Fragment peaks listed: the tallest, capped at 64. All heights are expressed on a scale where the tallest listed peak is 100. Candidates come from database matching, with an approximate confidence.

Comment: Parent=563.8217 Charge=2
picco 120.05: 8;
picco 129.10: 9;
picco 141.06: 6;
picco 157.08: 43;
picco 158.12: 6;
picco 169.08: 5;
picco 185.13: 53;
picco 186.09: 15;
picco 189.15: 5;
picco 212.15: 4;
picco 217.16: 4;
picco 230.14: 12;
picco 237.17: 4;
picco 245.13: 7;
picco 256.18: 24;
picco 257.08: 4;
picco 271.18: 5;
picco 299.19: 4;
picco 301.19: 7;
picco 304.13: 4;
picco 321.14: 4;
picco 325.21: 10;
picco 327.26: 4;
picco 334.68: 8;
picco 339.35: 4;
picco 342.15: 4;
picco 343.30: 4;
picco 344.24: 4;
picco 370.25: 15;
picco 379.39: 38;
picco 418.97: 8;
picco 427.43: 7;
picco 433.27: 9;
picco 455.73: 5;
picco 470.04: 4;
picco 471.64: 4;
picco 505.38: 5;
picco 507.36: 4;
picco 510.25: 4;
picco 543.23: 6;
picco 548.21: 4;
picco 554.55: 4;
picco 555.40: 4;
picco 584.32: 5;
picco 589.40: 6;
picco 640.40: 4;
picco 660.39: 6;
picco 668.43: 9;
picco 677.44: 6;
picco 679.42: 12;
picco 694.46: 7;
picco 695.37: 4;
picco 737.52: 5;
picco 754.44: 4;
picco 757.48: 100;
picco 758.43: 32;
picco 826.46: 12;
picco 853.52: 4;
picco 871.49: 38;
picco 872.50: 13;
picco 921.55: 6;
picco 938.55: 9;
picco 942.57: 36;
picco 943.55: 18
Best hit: ALANPARPFVA - 99%
Calculated mass: 1125.6295 Da | Error: -0.6 ppm | Bonds covered: 7 of 10 | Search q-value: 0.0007 | Source protein: Multifunctional fusion protein (tpiA, B8I4U5) | Location: 185-195 | Measured neutral mass: 1125.629 Da | Peptide ends: one end was not made by the enzyme
Peak identities:
imm(F)	120.05
a2	157.08
b2	185.13
y2	189.15
b3	256.18
a4	342.15
b4	370.25
y7^2+	379.39
y4	433.27
y5	589.40
y6	660.39
b7-NH3	677.44
b7	694.46
y7	757.48
y7 isotope	758.43
y8-H2O	853.52
y8	871.49
y8 isotope	872.50
b9-NH3	921.55
b9	938.55
y9	942.57
y9 isotope	943.55

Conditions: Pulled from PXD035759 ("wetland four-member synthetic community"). Sample conditions: organism: Ruminiclostridium cellulolyticum + Desulfovibrio vulgaris + Methanospirillum hungatei + Methanosaeta concilii; strain: H10 + Hildenborough + JF-1 + GP6; material: cells (quad-culture cell pellet); medium: modified VM medium with 10 g/L cellulose. The digest was prepared with trypsin. These are HCD spectra acquired on LTQ Orbitrap Elite. MS2 resolution: low (0.5 m/z tolerance).